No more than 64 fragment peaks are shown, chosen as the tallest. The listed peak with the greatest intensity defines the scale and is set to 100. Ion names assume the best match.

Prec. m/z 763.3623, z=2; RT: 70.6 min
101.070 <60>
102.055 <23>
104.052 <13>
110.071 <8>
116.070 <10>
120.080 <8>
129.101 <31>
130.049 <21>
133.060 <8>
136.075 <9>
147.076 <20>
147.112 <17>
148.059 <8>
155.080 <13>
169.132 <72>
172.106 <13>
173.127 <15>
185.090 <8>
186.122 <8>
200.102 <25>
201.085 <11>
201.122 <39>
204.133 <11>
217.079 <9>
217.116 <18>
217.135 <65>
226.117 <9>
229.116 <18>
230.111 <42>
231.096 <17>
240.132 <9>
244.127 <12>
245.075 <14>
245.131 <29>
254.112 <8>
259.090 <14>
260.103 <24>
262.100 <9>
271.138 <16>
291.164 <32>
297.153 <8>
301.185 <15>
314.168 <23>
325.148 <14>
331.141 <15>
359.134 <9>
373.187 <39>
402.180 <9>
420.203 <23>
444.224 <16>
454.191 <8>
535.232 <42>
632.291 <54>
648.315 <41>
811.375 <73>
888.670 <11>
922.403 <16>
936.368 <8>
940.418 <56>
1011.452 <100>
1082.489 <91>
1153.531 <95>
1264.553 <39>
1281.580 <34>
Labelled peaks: {"y1": 147.112, "y2": 204.133, "y3": 291.164, "y4": 420.203, "y5": 535.232, "y6": 648.315, "y7": 811.375, "y8": 940.418, "y9": 1011.452, "y10": 1082.489, "y11": 1153.531, "y12": 1281.580, "b2": 245.131, "b3": 373.187, "b4": 444.224, "y1-H2O": 129.101, "y2-H2O": 186.122, "y8-H2O": 922.403, "y12-NH3": 1264.553, "y12-H2O++": 632.291, "a2": 217.135, "int QA-CO": 172.106, "int QA": 200.102, "int AE": 201.085, "int LD-CO": 201.122, "int ES": 217.079, "int LD": 229.116, "int DE": 245.075, "int MQ": 260.103, "int QAA": 271.138, "int MQA": 331.141, "int MQAA": 402.180, "Q immonium": 101.070, "E immonium": 102.055, "M immonium": 104.052, "Y immonium": 136.075}
Proposed peptide: LMQAAAEYLDESGK
ID confidence: very strong, 99%
Not ruled out: none in contention
Mods: none
Elemental formula: C65H104N16O24S
Error: -1.9 ppm
Explained intensity: 74%
Bonds covered: 12 of 13
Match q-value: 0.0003

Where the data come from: The analysed material came from Blautia producta ATCC 27340 = DSM 2950. Cells were lysed by freeze-thaw in guanidine buffer. Large proteins were depleted by ACN precipitation with NaCl/TFA (acidic) or TEAB (basic). Samples were trypsin-digested for bottom-up C18 nanoLC-MS/MS (Q Exactive Plus, DDA HCD) or run intact by top-down C4 LC-FAIMS-MS/MS (Orbitrap Fusion Lumos). Sample details: strain: DSM 2950; genome: CP039126; material: cells; time: exponential phase; medium: YCFA; extract: low-molecular-weight fraction, basic depletion (ACN/TEAB). The proteins had been digested by trypsin. Tandem mass spectra were obtained by HCD.